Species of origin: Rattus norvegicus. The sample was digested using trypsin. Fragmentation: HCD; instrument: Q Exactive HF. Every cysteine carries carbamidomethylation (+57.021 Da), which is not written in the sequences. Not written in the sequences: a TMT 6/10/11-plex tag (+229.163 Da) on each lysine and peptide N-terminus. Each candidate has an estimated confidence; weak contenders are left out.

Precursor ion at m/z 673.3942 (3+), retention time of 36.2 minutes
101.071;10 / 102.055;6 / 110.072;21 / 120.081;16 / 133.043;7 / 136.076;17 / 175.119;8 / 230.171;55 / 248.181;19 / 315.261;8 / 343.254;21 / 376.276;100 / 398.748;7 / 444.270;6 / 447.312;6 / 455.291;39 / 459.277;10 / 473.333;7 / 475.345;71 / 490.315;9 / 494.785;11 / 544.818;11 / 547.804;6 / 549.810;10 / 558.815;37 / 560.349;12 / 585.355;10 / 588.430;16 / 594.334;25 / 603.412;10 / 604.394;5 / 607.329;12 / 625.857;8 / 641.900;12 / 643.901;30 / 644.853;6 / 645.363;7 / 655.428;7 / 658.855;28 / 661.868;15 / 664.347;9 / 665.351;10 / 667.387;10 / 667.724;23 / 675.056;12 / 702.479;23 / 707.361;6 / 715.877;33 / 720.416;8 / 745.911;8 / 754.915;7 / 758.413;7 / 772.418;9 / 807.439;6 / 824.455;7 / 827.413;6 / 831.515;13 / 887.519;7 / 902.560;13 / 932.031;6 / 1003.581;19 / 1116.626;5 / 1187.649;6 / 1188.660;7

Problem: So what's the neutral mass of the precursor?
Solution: The calculation (m/z − 1.00728) × 3 returns 2017.161 Da.

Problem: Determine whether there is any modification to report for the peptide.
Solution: No, nothing to report.

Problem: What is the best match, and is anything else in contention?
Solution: RTESIATQAENLVK [99%]

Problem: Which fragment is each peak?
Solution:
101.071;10 [imm(Q)] / 102.055;6 [imm(E)] / 110.072;21 [?] / 120.081;16 [?] / 133.043;7 [?] / 136.076;17 [?] / 175.119;8 [?] / 230.171;55 [tag ion] / 248.181;19 [?] / 315.261;8 [?] / 343.254;21 [?] / 376.276;100 [y_1] / 398.748;7 [?] / 444.270;6 [?] / 447.312;6 [?] / 455.291;39 [?] / 459.277;10 [?] / 473.333;7 [?] / 475.345;71 [y_2] / 490.315;9 [?] / 494.785;11 [b_7 2+] / 544.818;11 [?] / 547.804;6 [?] / 549.810;10 [b_8-H2O 2+] / 558.815;37 [b_8 2+] / 560.349;12 [?] / 585.355;10 [?] / 588.430;16 [y_3] / 594.334;25 [b_9 2+] / 603.412;10 [?] / 604.394;5 [?] / 607.329;12 [?] / 625.857;8 [?] / 641.900;12 [?] / 643.901;30 [?] / 644.853;6 [?] / 645.363;7 [?] / 655.428;7 [?] / 658.855;28 [b_10 2+] / 661.868;15 [?] / 664.347;9 [?] / 665.351;10 [?] / 667.387;10 [prec-H2O 3+] / 667.724;23 [prec-NH3 3+] / 675.056;12 [?] / 702.479;23 [y_4] / 707.361;6 [b_11-NH3 2+] / 715.877;33 [b_11 2+] / 720.416;8 [?] / 745.911;8 [?] / 754.915;7 [?] / 758.413;7 [?] / 772.418;9 [b_12 2+] / 807.439;6 [?] / 824.455;7 [?] / 827.413;6 [?] / 831.515;13 [y_5] / 887.519;7 [b_6] / 902.560;13 [y_6] / 932.031;6 [?] / 1003.581;19 [?] / 1116.626;5 [b_8] / 1187.649;6 [?] / 1188.660;7 [?]